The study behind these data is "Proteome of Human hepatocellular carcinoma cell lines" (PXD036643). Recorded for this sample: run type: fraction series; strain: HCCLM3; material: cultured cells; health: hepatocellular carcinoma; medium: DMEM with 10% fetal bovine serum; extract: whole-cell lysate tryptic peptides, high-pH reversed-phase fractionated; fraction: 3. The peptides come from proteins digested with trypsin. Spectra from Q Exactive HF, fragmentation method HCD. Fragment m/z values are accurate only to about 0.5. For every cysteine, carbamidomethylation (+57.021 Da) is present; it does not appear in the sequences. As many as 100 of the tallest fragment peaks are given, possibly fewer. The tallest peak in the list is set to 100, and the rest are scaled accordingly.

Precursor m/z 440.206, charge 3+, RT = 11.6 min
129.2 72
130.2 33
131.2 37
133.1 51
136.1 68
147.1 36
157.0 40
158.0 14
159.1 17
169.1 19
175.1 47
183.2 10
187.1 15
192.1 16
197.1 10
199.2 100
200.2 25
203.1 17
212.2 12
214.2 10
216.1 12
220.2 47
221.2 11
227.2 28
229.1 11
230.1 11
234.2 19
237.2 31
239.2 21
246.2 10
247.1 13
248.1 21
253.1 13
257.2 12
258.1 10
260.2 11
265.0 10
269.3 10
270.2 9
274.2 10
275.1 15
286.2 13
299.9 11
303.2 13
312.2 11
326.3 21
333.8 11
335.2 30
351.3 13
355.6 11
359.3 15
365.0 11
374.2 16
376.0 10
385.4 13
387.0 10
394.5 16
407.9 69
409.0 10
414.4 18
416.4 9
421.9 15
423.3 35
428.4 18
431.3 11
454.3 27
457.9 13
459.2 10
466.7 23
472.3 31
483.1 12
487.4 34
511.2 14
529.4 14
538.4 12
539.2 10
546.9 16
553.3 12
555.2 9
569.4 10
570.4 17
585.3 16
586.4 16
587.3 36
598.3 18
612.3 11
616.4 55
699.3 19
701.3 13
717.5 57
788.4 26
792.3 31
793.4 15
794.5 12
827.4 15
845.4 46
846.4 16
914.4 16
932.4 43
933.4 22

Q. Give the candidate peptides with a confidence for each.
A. ILCSGSNDHTSK 0.99

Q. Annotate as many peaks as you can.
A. 129.2 y1-H2O | 147.1 y1 | 199.2 a2 | 227.2 b2 | 234.2 y2 | 335.2 y3 | 351.3 y6++ | 359.3 a3 | 423.3 y8++ | 454.3 y4-H2O | 466.7 y9++ | 472.3 y4 | 546.9 y10++ | 587.3 y5 | 701.3 y6 | 788.4 y7 | 845.4 y8 | 846.4 y8 isotope | 932.4 y9 | 933.4 y9 isotope

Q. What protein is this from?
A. pre-mRNA 3' end processing protein WDR33 (WDR33, Q9C0J8), residues 389 to 400.

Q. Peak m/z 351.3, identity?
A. The peak at m/z 351.3 comes from y6++, that is, the last 6 residues (NDHTSK), charge 2+.

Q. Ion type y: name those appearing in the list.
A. y1, y2, y3, y4, y5, y6, y7, y8, y9 and y10.